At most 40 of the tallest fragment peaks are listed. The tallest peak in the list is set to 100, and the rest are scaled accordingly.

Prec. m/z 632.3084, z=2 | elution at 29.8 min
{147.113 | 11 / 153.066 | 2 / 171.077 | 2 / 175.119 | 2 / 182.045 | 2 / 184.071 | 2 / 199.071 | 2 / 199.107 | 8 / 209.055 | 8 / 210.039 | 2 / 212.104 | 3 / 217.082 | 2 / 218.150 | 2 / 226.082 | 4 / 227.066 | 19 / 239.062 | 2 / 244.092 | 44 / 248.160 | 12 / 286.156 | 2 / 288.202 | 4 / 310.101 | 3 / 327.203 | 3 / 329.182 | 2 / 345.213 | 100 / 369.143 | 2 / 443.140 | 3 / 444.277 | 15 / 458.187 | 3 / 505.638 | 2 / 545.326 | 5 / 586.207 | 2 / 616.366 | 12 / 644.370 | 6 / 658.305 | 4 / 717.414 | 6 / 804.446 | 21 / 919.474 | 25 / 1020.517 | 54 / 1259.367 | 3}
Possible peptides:
* DQTDSTATVPTK - very high, 99%
Mods: none
Monoisotopic mass: 1262.5990 Da
Explained intensity: 85%
Bonds covered: 10 of 11
Precursor neutral mass: 1262.602 Da
Termini: one end was not made by the enzyme
Peaks accounted for: 147.113 = y1, 248.160 = y2, 345.213 = y3, 444.277 = y4, 545.326 = y5, 616.366 = y6, 717.414 = y7, 804.446 = y8, 919.474 = y9, 1020.517 = y10, 244.092 = b2, 327.203 = y3-H2O, 226.082 = b2-H2O, 227.066 = b2-NH3, 443.140 = b4-NH3, 199.071 = int. TD-H2O, 199.107 = int. PT, 217.082 = int. TD

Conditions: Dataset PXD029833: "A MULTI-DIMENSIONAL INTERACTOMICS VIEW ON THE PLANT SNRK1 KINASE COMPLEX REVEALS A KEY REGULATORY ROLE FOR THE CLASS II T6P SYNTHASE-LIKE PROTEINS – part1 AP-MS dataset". Sample organism: Arabidopsis thaliana. Proteolysis was carried out with trypsin.